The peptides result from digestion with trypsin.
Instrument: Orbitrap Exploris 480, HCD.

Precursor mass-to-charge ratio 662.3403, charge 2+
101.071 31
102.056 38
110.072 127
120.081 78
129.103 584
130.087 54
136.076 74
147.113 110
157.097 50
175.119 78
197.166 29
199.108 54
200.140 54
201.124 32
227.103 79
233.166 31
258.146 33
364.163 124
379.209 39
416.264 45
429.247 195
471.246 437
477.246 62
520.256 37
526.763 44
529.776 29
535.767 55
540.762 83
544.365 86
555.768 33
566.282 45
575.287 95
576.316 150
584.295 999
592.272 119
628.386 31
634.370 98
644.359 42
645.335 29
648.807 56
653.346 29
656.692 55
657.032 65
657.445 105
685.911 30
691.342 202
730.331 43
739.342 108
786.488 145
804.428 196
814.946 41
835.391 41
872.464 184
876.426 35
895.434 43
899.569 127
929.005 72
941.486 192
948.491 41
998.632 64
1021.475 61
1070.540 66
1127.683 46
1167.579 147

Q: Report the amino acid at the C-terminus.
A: Lysine, i.e. K.

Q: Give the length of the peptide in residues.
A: A total of 12 residues.

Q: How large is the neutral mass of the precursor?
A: From (m/z − 1.00728) × 2 we get 1322.666 Da.

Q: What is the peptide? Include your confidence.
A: GVPEHIDFPGQK (almost certain)

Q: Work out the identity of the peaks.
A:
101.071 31 imm(Q)
102.056 38 imm(E)
110.072 127 imm(H)
120.081 78 imm(F)
129.103 584 a2+
130.087 54 y1-NH3+
136.076 74 ?
147.113 110 y1+
157.097 50 b2+
175.119 78 ?
197.166 29 ?
199.108 54 int PE-CO
200.140 54 ?
201.124 32 ?
227.103 79 int PE
233.166 31 ?
258.146 33 y2-NH3+
364.163 124 int PEH
379.209 39 ?
416.264 45 ?
429.247 195 y4+
471.246 437 y8++
477.246 62 int PEHI
520.256 37 b5+
526.763 44 y9-H2O++
529.776 29 ?
535.767 55 y9++
540.762 83 ?
544.365 86 ?
555.768 33 ?
566.282 45 ?
575.287 95 y10-H2O++
576.316 150 y5+
584.295 999 y10++
592.272 119 int PEHID
628.386 31 ?
634.370 98 ?
644.359 42 ?
645.335 29 ?
648.807 56 ?
653.346 29 ?
656.692 55 ?
657.032 65 ?
657.445 105 ?
685.911 30 ?
691.342 202 y6+
730.331 43 ?
739.342 108 int PEHIDF
786.488 145 ?
804.428 196 y7+
814.946 41 ?
835.391 41 ?
872.464 184 ?
876.426 35 ?
895.434 43 b8+
899.569 127 ?
929.005 72 ?
941.486 192 y8+
948.491 41 ?
998.632 64 ?
1021.475 61 ?
1070.540 66 ?
1127.683 46 ?
1167.579 147 y10+

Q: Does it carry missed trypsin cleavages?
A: Count: 0.

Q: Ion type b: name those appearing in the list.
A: b2, b5 and b8.

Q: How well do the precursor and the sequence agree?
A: Error +3.1 ppm vs. calculated m/z 662.3382.